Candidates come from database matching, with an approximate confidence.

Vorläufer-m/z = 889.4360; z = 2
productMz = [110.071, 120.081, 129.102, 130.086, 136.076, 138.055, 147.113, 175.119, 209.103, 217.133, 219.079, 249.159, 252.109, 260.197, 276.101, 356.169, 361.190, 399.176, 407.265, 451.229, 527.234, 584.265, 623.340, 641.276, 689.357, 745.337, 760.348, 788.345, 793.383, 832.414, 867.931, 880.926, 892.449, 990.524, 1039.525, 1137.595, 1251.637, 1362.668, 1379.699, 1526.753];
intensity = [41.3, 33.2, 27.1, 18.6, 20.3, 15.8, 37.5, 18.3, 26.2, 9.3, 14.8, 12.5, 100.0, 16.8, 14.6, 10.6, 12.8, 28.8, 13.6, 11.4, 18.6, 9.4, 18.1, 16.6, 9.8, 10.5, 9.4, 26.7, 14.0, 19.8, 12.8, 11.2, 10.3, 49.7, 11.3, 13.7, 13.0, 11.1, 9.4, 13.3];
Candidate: [Carbamyl]-AHFQNFPNGVTDFIK
Assignment confidence: 0.99
Lower-ranked matches: -
Modified residues: carbamylation on the N-terminus
Molecular formula: C82H116N22O23
Monoisotopic mass: 1776.8584 Da
Intensity explained: 70%
Organism: Homo sapiens
Order not fixed by the main ion series: P7-V10, T11-D12
Fragment matches: 147.11: y1 +K; 260.20: y2 +I; 407.27: y3 +F; 623.34: y5 +TD; 990.52: y9; 1137.60: y10 +F; 1251.64: y11 +N; 1379.70: y12 +Q; 1526.75: y13 +F; 832.41: y14++ +H; 252.11: b2 +[Carbamyl]-AH; 399.18: b3 +F; 527.23: b4 +Q; 641.28: b5 +N; 788.35: b6 +F; 129.10: y1-H2O; 130.09: y1-NH3; 1362.67: y12-NH3; 760.35: a6; 880.93: precursor-NH3++; 584.27: PNGVTD internal; 110.07: Imm-H; 120.08: Imm-F

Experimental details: Sample origin: Homo sapiens. Sample conditions: material: cell line; strain: TYKNUCP. The protein sample was treated with trypsin for digestion. The data were collected using HCD fragmentation.